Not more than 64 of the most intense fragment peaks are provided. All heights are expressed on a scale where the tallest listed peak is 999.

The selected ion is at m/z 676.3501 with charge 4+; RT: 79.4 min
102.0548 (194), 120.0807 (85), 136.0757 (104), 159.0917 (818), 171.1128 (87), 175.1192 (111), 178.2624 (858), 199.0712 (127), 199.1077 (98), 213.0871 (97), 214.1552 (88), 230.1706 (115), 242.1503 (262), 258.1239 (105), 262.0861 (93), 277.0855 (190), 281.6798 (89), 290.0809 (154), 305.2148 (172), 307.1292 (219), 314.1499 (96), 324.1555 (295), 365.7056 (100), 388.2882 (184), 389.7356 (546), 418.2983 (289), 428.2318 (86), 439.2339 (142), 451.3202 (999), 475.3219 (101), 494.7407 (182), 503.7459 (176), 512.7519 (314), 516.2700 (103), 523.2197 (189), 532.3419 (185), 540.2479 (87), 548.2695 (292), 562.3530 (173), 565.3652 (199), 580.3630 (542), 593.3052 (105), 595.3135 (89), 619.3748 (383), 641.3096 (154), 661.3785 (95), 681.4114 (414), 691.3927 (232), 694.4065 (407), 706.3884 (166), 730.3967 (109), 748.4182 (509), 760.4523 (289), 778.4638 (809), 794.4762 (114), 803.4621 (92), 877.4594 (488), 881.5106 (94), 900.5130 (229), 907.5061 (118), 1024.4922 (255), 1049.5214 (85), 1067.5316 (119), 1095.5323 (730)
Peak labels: 451.3202 = y1; 159.0917 = imm(W); 778.4638 = y4; 1095.5323 = b8; 389.7356 = y4++; 580.3630 = y2; 748.4182 = b5; 877.4594 = b6; 681.4114 = y3; 619.3748 = b4; 418.2983 = b1; 760.4523 = y4-H2O; 242.1503 = internal-LQ; 1024.4922 = b7; 102.0548 = imm(E); 277.0855 = internal-EM[+15.9949]; 532.3419 = b3; 562.3530 = y2-H2O; 305.2148 = tag ion; 290.0809 = internal-C[+57.0215]E; 1067.5316 = y6; 907.5061 = y5; 258.1239 = internal-AW; 475.3219 = b2; 199.1077 = internal-PT; 262.0861 = internal-C[+57.0215]E-CO; 281.6798 = y2-H2O++; 214.1552 = internal-LQ-CO; 171.1128 = internal-PT-CO; 428.2318 = internal-WLQ; 1049.5214 = y6-H2O
Ranked matches:
1. [+304.2071]-IGGSEEM[+15.9949]AWLQIC[+57.0215]EPTEK[+304.2071] (prob. 99%)
Calculated monoisotopic mass: 2701.3588 Da | Precursor mass error: +4.6 ppm | Matched intensity: 61% | Cleavages seen: 14 of 17 | Protein match: Myomesin 2 (Myom2, Q14BI5) | Stretches of unproven order: W9-I12

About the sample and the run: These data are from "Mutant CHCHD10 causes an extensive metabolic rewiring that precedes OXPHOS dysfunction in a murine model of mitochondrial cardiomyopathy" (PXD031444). Biological source: Mus musculus. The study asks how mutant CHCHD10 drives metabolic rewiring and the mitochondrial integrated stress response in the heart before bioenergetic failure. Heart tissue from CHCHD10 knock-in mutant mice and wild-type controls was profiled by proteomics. Sample details: material: heart. Digestion was done with trypsin. Precursors were fragmented using HCD; instrument: Orbitrap Fusion Lumos.